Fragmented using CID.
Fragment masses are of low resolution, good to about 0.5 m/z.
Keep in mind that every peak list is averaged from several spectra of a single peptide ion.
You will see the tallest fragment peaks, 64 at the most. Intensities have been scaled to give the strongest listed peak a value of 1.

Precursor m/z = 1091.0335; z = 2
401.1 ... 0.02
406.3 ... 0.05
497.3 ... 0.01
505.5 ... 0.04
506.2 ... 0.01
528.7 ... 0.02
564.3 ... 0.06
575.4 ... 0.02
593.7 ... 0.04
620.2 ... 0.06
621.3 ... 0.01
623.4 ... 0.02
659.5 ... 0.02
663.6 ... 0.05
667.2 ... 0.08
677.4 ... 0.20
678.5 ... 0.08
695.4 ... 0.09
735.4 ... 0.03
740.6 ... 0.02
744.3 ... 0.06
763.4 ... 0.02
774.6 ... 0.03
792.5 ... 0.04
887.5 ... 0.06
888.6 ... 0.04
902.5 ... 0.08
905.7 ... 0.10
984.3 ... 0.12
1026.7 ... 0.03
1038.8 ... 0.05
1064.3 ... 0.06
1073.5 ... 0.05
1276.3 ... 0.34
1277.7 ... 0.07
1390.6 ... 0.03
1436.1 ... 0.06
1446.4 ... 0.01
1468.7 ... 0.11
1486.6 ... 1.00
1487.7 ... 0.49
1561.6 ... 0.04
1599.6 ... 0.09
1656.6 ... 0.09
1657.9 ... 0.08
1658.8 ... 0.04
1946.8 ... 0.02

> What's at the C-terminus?
Lysine (K).

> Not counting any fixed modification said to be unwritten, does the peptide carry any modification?
No, none to report.

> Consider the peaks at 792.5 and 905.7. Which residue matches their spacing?
Spacing 113.2 -> leucine or isoleucine (L/I), residue mass 113.1.

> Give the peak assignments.
y6 = 620.2; y10 = 1064.3; y12 +PD = 1276.3; y14 +PL = 1486.6; y15 +L = 1599.6; y16 +G = 1656.6; y17(2+) +F = 902.5; b7 = 792.5; b8 +L = 905.7; b14 = 1561.6; y14-H2O = 1468.7; b5-H2O = 564.3; b6-H2O = 677.4; b8-H2O = 887.5; a6 = 667.2; b6 or y13(2+) = 695.4; b9-H2O or y18(2+) = 984.3; y6 M+1 = 621.3; b6-H2O M+1 = 678.5; b8-H2O M+1 = 888.6; y14 M+1 = 1487.7

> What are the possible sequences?
TLYFGLPLPDSELDDTGEAK
ID confidence: 99%

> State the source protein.
Phospholipid-transporting ATPase dnf2 (dnf2, Q09891), residues 63 to 82.

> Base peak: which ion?
m/z 1486.6 is y14: the last 14 residues (PLPDSELDDTGEAK), charge 1+.

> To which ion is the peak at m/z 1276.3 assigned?
m/z 1276.3 is labelled y12, which refers to the last 12 residues (PDSELDDTGEAK), charge 1+.